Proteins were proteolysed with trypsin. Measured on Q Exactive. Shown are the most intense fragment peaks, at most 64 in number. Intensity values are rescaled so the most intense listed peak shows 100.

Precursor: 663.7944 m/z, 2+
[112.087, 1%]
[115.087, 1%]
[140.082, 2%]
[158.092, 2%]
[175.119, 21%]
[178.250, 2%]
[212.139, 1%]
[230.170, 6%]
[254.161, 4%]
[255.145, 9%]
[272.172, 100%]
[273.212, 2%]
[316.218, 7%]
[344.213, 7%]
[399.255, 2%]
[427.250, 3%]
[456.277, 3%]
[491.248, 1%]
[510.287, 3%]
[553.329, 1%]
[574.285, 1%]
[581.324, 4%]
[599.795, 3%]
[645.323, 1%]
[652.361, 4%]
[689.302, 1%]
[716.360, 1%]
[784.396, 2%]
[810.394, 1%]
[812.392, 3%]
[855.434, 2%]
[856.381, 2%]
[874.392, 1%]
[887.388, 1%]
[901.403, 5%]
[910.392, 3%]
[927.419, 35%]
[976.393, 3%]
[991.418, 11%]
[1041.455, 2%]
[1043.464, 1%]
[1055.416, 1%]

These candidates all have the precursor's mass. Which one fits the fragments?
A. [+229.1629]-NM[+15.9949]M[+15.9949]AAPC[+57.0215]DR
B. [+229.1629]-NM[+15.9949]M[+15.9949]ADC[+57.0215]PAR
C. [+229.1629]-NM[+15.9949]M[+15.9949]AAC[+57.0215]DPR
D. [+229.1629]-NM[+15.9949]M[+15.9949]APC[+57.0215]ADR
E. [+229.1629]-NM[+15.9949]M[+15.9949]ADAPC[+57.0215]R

Option C. Matched b and y fragment ions: 4 for A, 4 for B, 6 for C, 4 for D and 4 for E.

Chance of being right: 99%
Assigned peaks: 175.119 -> y1+, 272.172 -> y2+, 689.302 -> y6+, 344.213 -> b1+, 491.248 -> b2+, 1055.416 -> b7+, 158.092 -> y1-NH3+, 254.161 -> y2-H2O+, 255.145 -> y2-NH3+, 427.250 -> b2-CH4SO+, 574.285 -> b3-CH4SO+, 645.323 -> b4-CH4SO+, 716.360 -> b5-CH4SO+, 991.418 -> b7-CH4SO+, 316.218 -> a1+, 112.087 -> imm. R-NH3, 230.170 -> whole tag